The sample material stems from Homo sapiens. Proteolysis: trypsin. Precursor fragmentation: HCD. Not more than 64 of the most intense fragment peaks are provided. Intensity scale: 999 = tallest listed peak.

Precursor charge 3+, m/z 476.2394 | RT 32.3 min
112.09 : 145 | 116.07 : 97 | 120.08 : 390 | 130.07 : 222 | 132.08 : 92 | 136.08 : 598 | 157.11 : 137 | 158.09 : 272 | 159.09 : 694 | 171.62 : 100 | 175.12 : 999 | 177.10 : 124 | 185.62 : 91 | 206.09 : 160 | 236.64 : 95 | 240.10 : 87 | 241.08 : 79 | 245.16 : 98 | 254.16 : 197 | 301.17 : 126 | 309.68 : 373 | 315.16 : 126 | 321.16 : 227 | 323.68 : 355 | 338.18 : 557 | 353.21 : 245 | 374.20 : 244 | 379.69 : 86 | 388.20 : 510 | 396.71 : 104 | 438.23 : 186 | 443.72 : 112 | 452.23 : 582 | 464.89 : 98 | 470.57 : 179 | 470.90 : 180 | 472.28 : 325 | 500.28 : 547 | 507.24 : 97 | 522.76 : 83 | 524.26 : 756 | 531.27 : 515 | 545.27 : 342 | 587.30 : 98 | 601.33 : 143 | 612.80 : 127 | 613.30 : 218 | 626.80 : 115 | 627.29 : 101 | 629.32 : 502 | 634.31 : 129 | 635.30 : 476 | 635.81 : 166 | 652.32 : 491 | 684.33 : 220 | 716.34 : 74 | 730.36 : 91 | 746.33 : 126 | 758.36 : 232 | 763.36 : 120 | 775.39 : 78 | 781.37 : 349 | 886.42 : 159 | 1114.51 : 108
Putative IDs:
1. RRGFEEQWYR, 0.99
Precursor error: +4.3 ppm
Source protein: Beta-glucuronidase (GUSB, P08236)
Location: 56-65
Taxon: Homo sapiens
Peak labels: 112.09 = R-NH3 immonium, 120.08 = F immonium, 136.08 = Y immonium, 157.11 = b2^2+, 158.09 = y1-NH3, 159.09 = W immonium, 175.12 = y1, 185.62 = b3^2+, 315.16 = b5-NH3^2+, 321.16 = y2-NH3, 323.68 = b5^2+, 338.18 = y2, 353.21 = b3-NH3, 379.69 = b6-NH3^2+, 388.20 = b6^2+, 443.72 = b7-NH3^2+, 452.23 = b7^2+, 470.57 = precursor-NH3^3+, 470.90 = precursor-NH3^3+ isotope, 500.28 = b4-NH3, 507.24 = y3-NH3, 524.26 = y3, 545.27 = b8^2+, 626.80 = b9^2+, 627.29 = y9-NH3^2+, 629.32 = b5-NH3, 634.31 = y4-H2O, 635.30 = y4-NH3, 635.81 = y9^2+, 652.32 = y4, 758.36 = b6-NH3, 763.36 = y5-H2O, 775.39 = b6, 781.37 = y5, 886.42 = b7-NH3, 1114.51 = y8